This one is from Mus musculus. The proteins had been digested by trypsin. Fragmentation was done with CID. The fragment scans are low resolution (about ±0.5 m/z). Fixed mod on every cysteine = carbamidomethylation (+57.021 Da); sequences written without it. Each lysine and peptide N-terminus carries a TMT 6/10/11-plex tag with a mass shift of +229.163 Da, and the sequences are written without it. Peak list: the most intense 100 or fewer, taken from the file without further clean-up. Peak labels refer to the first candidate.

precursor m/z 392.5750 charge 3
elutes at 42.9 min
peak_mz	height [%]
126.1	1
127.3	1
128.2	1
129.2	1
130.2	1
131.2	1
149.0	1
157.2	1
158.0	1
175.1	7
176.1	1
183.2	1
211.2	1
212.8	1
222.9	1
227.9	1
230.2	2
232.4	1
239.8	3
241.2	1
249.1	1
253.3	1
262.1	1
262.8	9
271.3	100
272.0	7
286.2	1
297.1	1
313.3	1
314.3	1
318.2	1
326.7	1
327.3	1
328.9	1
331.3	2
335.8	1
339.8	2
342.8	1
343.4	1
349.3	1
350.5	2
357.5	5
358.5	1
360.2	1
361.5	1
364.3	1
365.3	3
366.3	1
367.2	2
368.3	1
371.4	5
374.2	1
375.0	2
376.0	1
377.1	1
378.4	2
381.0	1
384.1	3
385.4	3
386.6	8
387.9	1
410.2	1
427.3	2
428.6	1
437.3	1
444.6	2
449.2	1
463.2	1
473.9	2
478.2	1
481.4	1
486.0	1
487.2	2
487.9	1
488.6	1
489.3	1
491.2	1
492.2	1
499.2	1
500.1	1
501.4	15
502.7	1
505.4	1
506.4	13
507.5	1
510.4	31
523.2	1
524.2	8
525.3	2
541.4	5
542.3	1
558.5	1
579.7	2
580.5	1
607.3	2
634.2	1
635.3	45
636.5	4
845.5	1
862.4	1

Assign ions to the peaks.
175.1 [y1 +R]; 541.4 [y4 +PLR]; 271.3 [y4++]; 506.4 [b2 +YI]; 635.3 [b3 +E]; 501.4 [b6++ +PLR]; 427.3 [y3-NH3]; 524.2 [y4-NH3]; 365.3 [a1]; 607.3 [a3]; 386.6 [precursor-H2O+++]; 507.5 [b2 M+1]; 525.3 [y4-NH3 M+1]; 542.3 [y4 M+1]; 636.5 [b3 M+1]

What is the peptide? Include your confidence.
1. YIEPLRR [99%]